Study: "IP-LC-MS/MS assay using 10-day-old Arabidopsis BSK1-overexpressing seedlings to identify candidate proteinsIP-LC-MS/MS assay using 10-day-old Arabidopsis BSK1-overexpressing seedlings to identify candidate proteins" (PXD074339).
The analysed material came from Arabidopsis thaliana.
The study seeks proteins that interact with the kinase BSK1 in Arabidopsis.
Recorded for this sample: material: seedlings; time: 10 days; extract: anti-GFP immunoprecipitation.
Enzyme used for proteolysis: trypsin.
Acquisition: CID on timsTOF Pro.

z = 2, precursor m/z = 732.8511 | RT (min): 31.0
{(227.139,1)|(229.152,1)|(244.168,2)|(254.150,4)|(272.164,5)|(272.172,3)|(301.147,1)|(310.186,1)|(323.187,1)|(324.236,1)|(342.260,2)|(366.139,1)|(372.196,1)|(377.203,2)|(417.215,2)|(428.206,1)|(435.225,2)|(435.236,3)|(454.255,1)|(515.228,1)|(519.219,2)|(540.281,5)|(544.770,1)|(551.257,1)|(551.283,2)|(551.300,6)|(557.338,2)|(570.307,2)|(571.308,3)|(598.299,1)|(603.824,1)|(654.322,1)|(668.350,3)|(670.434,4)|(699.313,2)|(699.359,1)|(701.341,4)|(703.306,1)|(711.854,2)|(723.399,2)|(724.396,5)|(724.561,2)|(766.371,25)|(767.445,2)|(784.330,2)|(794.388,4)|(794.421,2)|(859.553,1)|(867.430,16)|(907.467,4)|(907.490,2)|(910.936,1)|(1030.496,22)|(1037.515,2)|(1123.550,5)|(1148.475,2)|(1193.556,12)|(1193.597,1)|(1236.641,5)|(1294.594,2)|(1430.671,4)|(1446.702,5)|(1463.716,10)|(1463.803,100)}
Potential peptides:
1. [+57.0215]-LTYYTPEYETK, probability 0.85
2. something else, probability 0.15
Mods: carbamidomethylation on the N-terminus
Molecular formula: C68H97N13O23
Error: +3.8 ppm
Explained intensity: 31%
Backbone bonds with an ion: 7 of 10
Precursor neutral mass: 1463.688 Da
What each peak is:
{(227.139,1) "?"|(229.152,1) "?"|(244.168,2) "a2"|(254.150,4) "b2-H2O"|(272.164,5) "b2"|(272.172,3) "?"|(301.147,1) "?"|(310.186,1) "?"|(323.187,1) "?"|(324.236,1) "?"|(342.260,2) "?"|(366.139,1) "?"|(372.196,1) "?"|(377.203,2) "y3"|(417.215,2) "b3-H2O"|(428.206,1) "?"|(435.225,2) "b3"|(435.236,3) "?"|(454.255,1) "?"|(515.228,1) "?"|(519.219,2) "?"|(540.281,5) "y4"|(544.770,1) "?"|(551.257,1) "?"|(551.283,2) "?"|(551.300,6) "?"|(557.338,2) "?"|(570.307,2) "?"|(571.308,3) "?"|(598.299,1) "b4"|(603.824,1) "?"|(654.322,1) "?"|(668.350,3) "?"|(670.434,4) "?"|(699.313,2) "?"|(699.359,1) "?"|(701.341,4) "?"|(703.306,1) "?"|(711.854,2) "?"|(723.399,2) "?"|(724.396,5) "?"|(724.561,2) "?"|(766.371,25) "y6"|(767.445,2) "?"|(784.330,2) "?"|(794.388,4) "?"|(794.421,2) "?"|(859.553,1) "?"|(867.430,16) "y7"|(907.467,4) "?"|(907.490,2) "?"|(910.936,1) "?"|(1030.496,22) "y8"|(1037.515,2) "?"|(1123.550,5) "?"|(1148.475,2) "?"|(1193.556,12) "y9"|(1193.597,1) "?"|(1236.641,5) "?"|(1294.594,2) "y10"|(1430.671,4) "?"|(1446.702,5) "?"|(1463.716,10) "?"|(1463.803,100) "?"}